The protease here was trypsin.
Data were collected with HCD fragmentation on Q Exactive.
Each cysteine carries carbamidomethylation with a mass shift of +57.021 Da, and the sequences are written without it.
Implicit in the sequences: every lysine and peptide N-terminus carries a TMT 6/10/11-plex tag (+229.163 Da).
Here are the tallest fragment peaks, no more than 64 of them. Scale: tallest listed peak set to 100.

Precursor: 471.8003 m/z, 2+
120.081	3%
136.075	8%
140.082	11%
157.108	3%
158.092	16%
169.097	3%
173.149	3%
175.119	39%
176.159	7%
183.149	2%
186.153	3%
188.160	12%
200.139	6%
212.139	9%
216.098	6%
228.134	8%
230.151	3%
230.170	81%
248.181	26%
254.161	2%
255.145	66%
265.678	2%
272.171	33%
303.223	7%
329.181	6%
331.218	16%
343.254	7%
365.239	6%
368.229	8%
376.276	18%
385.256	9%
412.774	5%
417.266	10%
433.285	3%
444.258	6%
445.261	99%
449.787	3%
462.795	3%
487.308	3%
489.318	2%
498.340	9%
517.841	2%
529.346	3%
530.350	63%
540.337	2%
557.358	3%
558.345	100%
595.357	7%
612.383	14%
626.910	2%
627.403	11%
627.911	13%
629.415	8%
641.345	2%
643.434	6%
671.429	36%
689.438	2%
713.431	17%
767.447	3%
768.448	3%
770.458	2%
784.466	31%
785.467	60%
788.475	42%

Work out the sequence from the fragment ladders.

Precursor: m/z 471.8003; charge: 2+; neutral mass: 941.586 Da.

y series, C-terminal residue first, counted from water plus a proton (19.018):
y1 175.119: +156.101 = R
y2 272.171: +97.052 = P
y3 385.256: +113.085 = L/I
y(n) 612.383: +227.127 = a gap, perhaps A + R, or L/I + N, or Q + V
Mass difference, last y ion to MH+: 330.21 = T with the terminal +229.16

b-ion ladder, read starting at the N-terminus, from a single proton (1.007):
b1 331.218: +330.211 = T with the terminal +229.16
b(n) 487.308: +156.090 = a gap, perhaps R, or G + V
b(n) 558.345: +71.037 = A
b(n) 671.429: +113.084 = L/I
Gap from the last b ion to MH+ - H2O: 253.15 = a gap, perhaps P + R

From these steps alone: T(156.090 Da)ALPR. Any L could be I.

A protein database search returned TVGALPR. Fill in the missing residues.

The gap of 156.090 is VG, calculated 156.090.
Peptide mass: 941.586 Da (calculated).

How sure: 90%
Peak identities: y1-H2O (157.108), y1-NH3 (158.092), y1 (175.119), VGA internal (228.134), tag ion (230.170), y2-H2O (254.161), y2-NH3 (255.145), y2 (272.171), a1 (303.223), b1 (331.218), y3-NH3 (368.229), y3 (385.256), p-H2O^2+ (462.795), b3 (487.308), a4 (530.350), b4-H2O (540.337), b4 (558.345), y6-NH3 (595.357), y6 (612.383), a5 (643.434), b5 (671.429)